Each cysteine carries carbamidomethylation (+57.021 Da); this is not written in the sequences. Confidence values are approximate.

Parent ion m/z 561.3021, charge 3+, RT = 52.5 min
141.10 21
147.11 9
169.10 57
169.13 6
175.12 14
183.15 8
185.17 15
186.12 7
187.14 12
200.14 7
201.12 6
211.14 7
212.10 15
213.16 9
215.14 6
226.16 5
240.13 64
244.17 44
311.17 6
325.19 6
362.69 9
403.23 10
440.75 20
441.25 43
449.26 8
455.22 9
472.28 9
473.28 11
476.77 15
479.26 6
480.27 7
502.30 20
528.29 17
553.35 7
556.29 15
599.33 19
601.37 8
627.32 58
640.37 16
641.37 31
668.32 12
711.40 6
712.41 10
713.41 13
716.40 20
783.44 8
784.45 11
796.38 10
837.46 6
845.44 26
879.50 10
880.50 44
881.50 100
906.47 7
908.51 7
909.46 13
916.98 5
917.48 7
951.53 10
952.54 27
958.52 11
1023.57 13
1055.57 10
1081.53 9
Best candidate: RASPSGAPLEDVVIDR
Confidence in the match: very high
Modified residues: none
Formula: C71H120N22O25
Calculated monoisotopic mass: 1680.8795 Da
Error: +3.0 ppm
Neutral mass: 1680.884 Da
Stretches of unproven order: R1-G6, I14-D15
Assigned peaks:
m/z 175.12: y1
m/z 362.69: b8++
m/z 403.23: y3
m/z 455.22: int. PLED
m/z 502.30: y4
m/z 528.29: y9++
m/z 556.29: b6
m/z 599.33: a7
m/z 601.37: y5
m/z 627.32: b7
m/z 716.40: y6
m/z 837.46: b9
m/z 845.44: y7
m/z 958.52: y8
m/z 1055.57: y9
m/z 1081.53: b11

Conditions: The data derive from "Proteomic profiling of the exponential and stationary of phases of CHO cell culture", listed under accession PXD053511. The sample was obtained from Cricetulus griseus. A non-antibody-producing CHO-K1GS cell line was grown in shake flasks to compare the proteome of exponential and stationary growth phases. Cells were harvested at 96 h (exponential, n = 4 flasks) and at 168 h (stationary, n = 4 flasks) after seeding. Conditions of this sample: strain: CHO-K1GS (non-antibody producing); material: cell pellet; medium: CD FortiCHO with 4 mM L-glutamine; treatment: cycloheximide before harvest; dose: 100 µg/ml for 5 min; time: 96 h (exponential phase). Proteins were subjected to digestion with trypsin. The spectra come from Orbitrap Eclipse, and fragmentation was by HCD.